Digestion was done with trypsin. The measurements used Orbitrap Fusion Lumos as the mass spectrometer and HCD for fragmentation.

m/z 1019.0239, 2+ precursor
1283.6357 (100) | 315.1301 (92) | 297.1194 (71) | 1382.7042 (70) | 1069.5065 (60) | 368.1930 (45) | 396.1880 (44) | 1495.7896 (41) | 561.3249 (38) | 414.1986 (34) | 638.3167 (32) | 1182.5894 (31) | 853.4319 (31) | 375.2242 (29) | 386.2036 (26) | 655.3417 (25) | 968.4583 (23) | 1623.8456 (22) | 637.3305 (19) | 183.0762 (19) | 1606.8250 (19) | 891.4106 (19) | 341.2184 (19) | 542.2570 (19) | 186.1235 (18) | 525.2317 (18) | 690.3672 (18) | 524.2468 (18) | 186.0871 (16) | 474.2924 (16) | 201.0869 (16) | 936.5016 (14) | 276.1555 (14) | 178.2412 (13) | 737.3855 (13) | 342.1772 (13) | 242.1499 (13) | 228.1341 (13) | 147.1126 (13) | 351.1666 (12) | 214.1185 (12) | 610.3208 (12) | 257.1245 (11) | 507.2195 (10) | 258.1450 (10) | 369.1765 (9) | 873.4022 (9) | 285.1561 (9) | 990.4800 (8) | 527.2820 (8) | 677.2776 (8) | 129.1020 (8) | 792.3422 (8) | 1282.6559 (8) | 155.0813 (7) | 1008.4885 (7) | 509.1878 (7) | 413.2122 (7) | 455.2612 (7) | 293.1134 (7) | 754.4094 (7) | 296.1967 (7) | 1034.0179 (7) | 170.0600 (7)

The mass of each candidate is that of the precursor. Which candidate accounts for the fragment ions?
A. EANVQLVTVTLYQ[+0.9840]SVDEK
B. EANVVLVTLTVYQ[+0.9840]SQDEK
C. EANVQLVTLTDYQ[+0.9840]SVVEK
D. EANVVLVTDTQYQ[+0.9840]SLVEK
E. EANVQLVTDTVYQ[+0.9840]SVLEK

Chosen: C (EANVQLVTLTDYQ[+0.9840]SVVEK).

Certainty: 0.99
Interpreted peaks: {"147.1126": "y1 +K", "276.1555": "y2 +E", "375.2242": "y3 +V", "474.2924": "y4 +V", "561.3249": "y5 +S", "690.3672": "y6 +Q[+0.9840]", "853.4319": "y7 +Y", "968.4583": "y8 +D", "1069.5065": "y9 +T", "1182.5894": "y10 +L", "1283.6357": "y11 +T", "1382.7042": "y12 +V", "1495.7896": "y13 +L", "1623.8456": "y14 +Q", "201.0869": "b2 +EA", "315.1301": "b3 +N", "414.1986": "b4 +V", "542.2570": "b5 +Q", "655.3417": "b6 +L", "754.4094": "b7 +V", "129.1020": "y1-H2O", "258.1450": "y2-H2O", "1606.8250": "y14-NH3", "183.0762": "b2-H2O", "297.1194": "b3-H2O", "396.1880": "b4-H2O", "524.2468": "b5-H2O", "525.2317": "b5-NH3", "637.3305": "b6-H2O", "638.3167": "b6-NH3", "737.3855": "b7-NH3", "386.2036": "a4", "186.0871": "int. AN", "186.1235": "int. NV-CO", "214.1185": "int. NV", "228.1341": "int. VQ", "242.1499": "int. QL", "285.1561": "int. ANV", "293.1134": "int. YQ[+0.9840]", "341.2184": "int. VQL", "342.1772": "int. NVQ", "413.2122": "int. ANVQ", "455.2612": "int. NVQL", "509.1878": "int. TDYQ[+0.9840]"}